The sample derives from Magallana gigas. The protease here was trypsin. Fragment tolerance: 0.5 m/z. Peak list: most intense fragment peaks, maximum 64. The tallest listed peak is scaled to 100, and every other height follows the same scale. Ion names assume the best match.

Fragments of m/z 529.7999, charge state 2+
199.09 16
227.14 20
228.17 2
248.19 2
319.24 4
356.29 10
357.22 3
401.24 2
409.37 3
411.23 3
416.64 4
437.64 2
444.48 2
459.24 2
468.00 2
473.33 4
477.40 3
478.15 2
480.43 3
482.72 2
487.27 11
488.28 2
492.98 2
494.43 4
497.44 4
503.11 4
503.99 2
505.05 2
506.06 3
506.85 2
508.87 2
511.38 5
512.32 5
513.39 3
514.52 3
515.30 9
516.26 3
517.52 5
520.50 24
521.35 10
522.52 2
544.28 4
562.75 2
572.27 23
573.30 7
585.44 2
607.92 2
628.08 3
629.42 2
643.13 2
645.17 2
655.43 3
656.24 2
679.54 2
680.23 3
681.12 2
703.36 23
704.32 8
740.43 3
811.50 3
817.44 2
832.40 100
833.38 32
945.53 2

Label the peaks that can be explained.
832.40 [y8], 833.38 [y8 13C], 520.50 [prec-18^2+], 572.27 [y6], 703.36 [y7], 227.14 [b2], 199.09 [a2], 487.27 [b4], 356.29 [b3], 515.30 [y5], 704.32 [y7 13C], 573.30 [y6 13C], 473.33 [y9^2+], 544.28 [b5], 319.24 [y3], 740.43 [b7], 811.50 [b8], 357.22 [b3 13C], 248.19 [y2], 488.28 [b4 13C], 945.53 [y9], 401.24 [y4-17]

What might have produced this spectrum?
IIEMGPVATK
ID confidence: 99%
Other possibilities: none close

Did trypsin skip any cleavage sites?
None were missed.

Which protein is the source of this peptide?
Ankyrin-2 (CGI_10019530, K1Q086), residues 1285 to 1294 (not unique: other genes encoding it, 1).

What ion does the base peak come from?
m/z 832.40: y8, the last 8 residues (EMGPVATK), charge 1+.

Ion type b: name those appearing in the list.
b2, b3, b4, b5, b7 and b8.